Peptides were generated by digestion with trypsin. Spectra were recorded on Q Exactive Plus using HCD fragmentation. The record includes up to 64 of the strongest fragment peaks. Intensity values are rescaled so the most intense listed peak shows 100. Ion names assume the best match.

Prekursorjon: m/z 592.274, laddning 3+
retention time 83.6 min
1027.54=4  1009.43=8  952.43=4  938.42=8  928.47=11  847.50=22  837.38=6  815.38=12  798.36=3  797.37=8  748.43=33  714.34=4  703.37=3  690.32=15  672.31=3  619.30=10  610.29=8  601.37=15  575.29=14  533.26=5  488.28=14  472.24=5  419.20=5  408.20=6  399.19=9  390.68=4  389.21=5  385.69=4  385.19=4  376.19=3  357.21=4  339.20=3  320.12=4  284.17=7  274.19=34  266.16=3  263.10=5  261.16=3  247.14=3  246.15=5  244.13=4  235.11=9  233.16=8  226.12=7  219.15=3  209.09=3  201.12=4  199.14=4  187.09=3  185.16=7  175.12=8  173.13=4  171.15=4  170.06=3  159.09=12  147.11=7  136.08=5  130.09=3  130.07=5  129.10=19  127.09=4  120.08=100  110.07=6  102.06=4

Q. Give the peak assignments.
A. 120.08 (immonium F) | 129.10 (y1-18) | 690.32 (y6) | 575.29 (y5) | 619.30 (b5) | 1009.43 (y9) | 938.42 (b8) | 226.12 (b2-18) | 284.17 (y2) | 147.11 (y1) | 110.07 (immonium H) | 837.38 (y7) | 419.20 (y7^2) | 472.24 (b4) | 952.43 (y8) | 244.13 (b2) | 320.12 (internal-FGD) | 357.21 (b3) | 339.20 (b3-18) | 130.09 (y1-17) | 672.31 (y6-18) | 266.16 (y2-18) | 376.19 (internal-LDF)

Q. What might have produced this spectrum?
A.
1) DKLDFFGDFDGSFHK 99%

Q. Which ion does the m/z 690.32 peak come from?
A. The annotation at m/z 690.32 is y6, which stands for the last 6 residues (DGSFHK), charge 1+.